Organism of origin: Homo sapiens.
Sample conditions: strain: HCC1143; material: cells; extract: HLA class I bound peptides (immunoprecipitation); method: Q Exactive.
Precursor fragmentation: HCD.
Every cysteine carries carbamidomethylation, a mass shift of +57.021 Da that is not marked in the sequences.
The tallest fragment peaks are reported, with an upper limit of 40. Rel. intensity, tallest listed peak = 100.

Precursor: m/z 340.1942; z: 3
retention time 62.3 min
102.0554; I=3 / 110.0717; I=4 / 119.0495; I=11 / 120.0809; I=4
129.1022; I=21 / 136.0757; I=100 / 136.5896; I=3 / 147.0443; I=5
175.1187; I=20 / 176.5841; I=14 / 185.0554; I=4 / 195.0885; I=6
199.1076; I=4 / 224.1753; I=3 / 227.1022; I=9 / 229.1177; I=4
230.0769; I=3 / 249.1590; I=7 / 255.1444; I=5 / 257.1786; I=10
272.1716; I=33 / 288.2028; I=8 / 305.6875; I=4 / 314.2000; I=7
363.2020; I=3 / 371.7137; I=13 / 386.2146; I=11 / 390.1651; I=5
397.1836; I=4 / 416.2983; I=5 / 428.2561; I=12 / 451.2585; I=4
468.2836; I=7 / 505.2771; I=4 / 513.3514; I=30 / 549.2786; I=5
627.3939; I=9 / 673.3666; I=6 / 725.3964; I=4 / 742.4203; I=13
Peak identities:
- y1, 175.12
- y2, 288.20
- y3, 416.30
- y4, 513.35
- y4^2, 257.18
- y5, 627.39
- y5^2, 314.20
- y6, 742.42
- y6^2, 371.71
- y7^2, 428.26
- y5-17^2, 305.69
- y6-17, 725.40
- y6-17^2, 363.20
- a2, 249.16
- int(ID), 229.12
- int(DN), 230.08
- Imm-Y, 136.08
Suggested sequence: YIDNPKLR
P(correct): 99%
Lower-ranked matches: none
Modifications: none
Elemental formula: C46H75N13O13
Calculated mass: 1017.5607 Da
Organism: Homo sapiens
Precursor neutral mass: 1017.561 Da